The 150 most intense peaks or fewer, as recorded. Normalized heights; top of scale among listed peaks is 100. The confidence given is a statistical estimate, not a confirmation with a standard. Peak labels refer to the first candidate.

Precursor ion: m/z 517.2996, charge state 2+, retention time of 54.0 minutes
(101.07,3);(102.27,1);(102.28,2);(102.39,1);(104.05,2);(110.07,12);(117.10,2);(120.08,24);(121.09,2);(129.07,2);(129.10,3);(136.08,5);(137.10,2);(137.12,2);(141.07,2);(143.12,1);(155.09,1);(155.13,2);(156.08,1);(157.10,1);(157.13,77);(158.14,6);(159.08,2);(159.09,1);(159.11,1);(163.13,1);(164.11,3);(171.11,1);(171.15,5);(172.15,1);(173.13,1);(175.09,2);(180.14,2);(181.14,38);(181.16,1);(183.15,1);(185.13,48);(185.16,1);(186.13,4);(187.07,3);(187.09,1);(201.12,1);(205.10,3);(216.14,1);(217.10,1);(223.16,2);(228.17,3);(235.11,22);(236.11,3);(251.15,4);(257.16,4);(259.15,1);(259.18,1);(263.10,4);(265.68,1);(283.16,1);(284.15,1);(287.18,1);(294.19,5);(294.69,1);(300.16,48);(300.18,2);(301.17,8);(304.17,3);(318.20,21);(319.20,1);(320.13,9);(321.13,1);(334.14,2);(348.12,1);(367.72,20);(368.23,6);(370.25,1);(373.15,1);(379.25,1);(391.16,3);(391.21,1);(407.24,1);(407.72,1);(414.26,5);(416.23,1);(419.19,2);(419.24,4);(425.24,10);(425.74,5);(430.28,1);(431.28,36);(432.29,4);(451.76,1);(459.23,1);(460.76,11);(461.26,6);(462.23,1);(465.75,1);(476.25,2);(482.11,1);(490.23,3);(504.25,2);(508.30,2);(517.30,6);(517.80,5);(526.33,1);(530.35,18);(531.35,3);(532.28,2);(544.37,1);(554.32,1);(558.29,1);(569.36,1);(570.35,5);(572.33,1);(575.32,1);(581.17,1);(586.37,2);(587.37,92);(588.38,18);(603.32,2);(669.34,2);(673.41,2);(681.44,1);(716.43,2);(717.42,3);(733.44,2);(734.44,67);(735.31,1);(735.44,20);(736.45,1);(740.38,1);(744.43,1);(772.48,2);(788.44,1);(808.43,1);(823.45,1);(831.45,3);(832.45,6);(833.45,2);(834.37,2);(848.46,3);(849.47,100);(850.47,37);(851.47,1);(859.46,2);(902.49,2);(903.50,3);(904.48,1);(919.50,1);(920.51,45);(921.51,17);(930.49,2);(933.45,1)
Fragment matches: 849.47 (y7), 587.37 (y5), 157.13 (a2), 734.44 (y6), 185.13 (b2), 300.16 (b3), 920.51 (y8), 181.14 (y1), 850.47 (y7 13C), 431.28 (y3), 120.08 (Imm-F), 235.11 (int. DF-CO), 318.20 (y2), 367.72 (y6 2+), 735.44 (y6 13C), 588.38 (y5 13C), 530.35 (y4), 921.51 (y8 13C), 110.07 (Imm-H), 460.76 (y8 2+), 425.24 (y7 2+), 320.13 (int. DFG), 301.17 (y2-NH3), 517.30 (prec 2+), 158.14 (a2 13C), 832.45 (y7-NH3), 461.26 (y8 2+ 13C), 368.23 (y6 2+ 13C), 517.80 (prec 2+ 13C), 414.26 (y3-NH3), 294.19 (y5 2+), 570.35 (y5-NH3), 425.74 (y7 2+ 13C), 263.10 (int. DF), 257.16 (y4-NH3 2+), 432.29 (y3 13C), 251.15 (int. LH), 186.13 (b2 13C), 205.10 (int. FG), 717.42 (y6-NH3), 831.45 (y7-H2O), 531.35 (y4 13C), 164.11 (y1-NH3), 304.17 (int. FGV), 187.07 (int. AD), 129.10 (int. GV-CO), 236.11 (int. DF-CO 13C), 159.08 (int. AD-CO), 121.09 (Imm-F 13C), 504.25 (b5), 902.49 (y8-H2O), 603.32 (b6), 508.30 (prec-H2O 2+), 476.25 (a5), 833.45 (y7-NH3 13C), 223.16 (int. LH-CO), 334.14 (int. ADF), 575.32 (a6), 851.47 (y7 13C2), 407.24 (int. GVLH), 294.69 (y5 2+ 13C), 157.10 (int. GV), 416.23 (y7-H2O 2+), 321.13 (int. DFG 13C), 451.76 (y8-H2O 2+), 265.68 (y4 2+), 736.45 (y6 13C2), 319.20 (y2 13C), 163.13 (y1-H2O)
Interpretation: LADFGVLHR(+6)
Conf.: 99%
Modified residues: a heavy SILAC label on R9
Chemical formula: C41[13C]6H74N14O12
Calculated monoisotopic mass: 1032.5812 Da
Explained intensity: 88%
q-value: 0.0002
Taxon: Homo sapiens
Precursor neutral mass: 1032.585 Da

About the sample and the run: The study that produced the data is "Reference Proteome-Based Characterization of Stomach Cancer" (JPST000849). Biological source: Homo sapiens. Gastric cancer cell lysates mixed with a heavy SILAC-labelled reference proteome, digested, peptides fractionated, and fractions analysed by LC-MS/MS on a Q Exactive. Sample conditions: strain: SNU-16; material: cells; health: stomach cancer; fraction: fraction 6. The enzyme used for digestion was trypsin. Note that the data were acquired on Q Exactive with HCD fragmentation.